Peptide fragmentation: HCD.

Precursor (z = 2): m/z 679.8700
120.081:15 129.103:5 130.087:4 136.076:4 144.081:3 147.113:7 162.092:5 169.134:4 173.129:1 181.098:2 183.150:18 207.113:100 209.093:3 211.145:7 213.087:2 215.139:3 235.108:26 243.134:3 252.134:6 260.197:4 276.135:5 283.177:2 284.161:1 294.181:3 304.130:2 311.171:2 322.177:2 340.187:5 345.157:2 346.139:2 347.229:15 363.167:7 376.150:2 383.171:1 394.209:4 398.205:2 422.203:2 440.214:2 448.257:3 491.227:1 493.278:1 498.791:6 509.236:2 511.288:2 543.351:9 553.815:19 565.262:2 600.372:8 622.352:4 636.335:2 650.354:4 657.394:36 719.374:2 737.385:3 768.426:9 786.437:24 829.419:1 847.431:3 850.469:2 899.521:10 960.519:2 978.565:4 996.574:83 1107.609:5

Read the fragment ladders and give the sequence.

Precursor (2+) at m/z 679.8700: neutral mass 1357.725 Da.

The y ions, taken from the C-terminus, build up from water plus a proton (19.018):
y1 147.113: +128.095 = K
y2 260.197: +113.084 = L/I
y3 347.229: +87.032 = S
y5 543.351: +196.122 = maybe P + V; order not shown
y6 600.372: +57.021 = G
y7 657.394: +57.022 = G
y8 786.437: +129.043 = E
y9 899.521: +113.084 = L/I
y10 996.574: +97.053 = P
Gap between the last y ion and the whole peptide (MH+): 362.16 = a gap, not read here

b series, read from the N-terminus, starting from a proton (1.007):
b2 235.108: +234.101 = maybe A + Y, or F + S, or H + P; order not shown
b3 363.167: +128.059 = Q

Together the steps give <234.101>QPLEGG<196.122>SLK, with each open stretch written as its mass. Mass does not tell L from I, so L stands for either.

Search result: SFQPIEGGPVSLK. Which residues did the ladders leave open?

- SF: calculated 234.100, observed 234.101
- PV: calculated 196.121, observed 196.122
Its calculated mass is 1357.724 Da, and the precursor gives 1357.725.

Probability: 0.99
Interpreted peaks: imm. F (120.08), y1-H2O (129.10), y1-NH3 (130.09), y1 (147.11), PI-CO internal (183.15), a2 (207.11), PI internal (211.15), IE-CO internal (215.14), b2 (235.11), IE internal (243.13), y2 (260.20), FQ internal (276.14), PVS internal (284.16), GGPV internal (311.17), PIE-H2O internal (322.18), PIE internal (340.19), b3-H2O (345.16), b3-NH3 (346.14), y3 (347.23), b3 (363.17), y10++ (498.79), y5 (543.35), y11-H2O++ (553.82), y6 (600.37), y7 (657.39), y8-H2O (768.43), y8 (786.44), y9 (899.52), y10-H2O (978.57), y10 (996.57), y11-NH3 (1107.61)